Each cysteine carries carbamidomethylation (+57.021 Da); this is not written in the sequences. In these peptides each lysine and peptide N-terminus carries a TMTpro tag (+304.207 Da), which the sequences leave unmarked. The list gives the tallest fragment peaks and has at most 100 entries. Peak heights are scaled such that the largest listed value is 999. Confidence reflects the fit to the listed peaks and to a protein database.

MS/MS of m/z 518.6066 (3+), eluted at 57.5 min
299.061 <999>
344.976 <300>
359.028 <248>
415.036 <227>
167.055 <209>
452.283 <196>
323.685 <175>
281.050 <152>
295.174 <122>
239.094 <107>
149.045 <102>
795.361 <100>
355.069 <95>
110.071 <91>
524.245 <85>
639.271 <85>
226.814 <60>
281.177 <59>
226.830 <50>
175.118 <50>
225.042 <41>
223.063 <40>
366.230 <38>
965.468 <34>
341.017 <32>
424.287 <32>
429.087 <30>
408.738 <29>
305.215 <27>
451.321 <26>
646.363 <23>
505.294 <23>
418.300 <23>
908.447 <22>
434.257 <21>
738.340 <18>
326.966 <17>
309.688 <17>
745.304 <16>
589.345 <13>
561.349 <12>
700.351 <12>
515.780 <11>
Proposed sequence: FHGLGVDAYDR
Confidence in the match: firm
Mods: only the fixed ones; Molecular formula: C64[13C]7H105N17[15N]2O20; Theoretical neutral mass: 1552.7959 Da; Cleavages seen: 8 of 10; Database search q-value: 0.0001; Neutral mass: 1552.798 Da; Residues the ladder does not order: A8-D10
Assignments:
110.071	Imm-H
175.118	y1+
295.174	b2++
305.215	tag ion
323.685	b3++
408.738	b5++
424.287	a1+
452.283	b1+
515.780	b7++
524.245	y4+
561.349	a2+
589.345	b2+
639.271	y5+
646.363	b3+
738.340	y6+
795.361	y7+
908.447	y8+
965.468	y9+

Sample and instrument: Peptides were produced with trypsin as the protease. The instrument in this experiment was Orbitrap Fusion Lumos.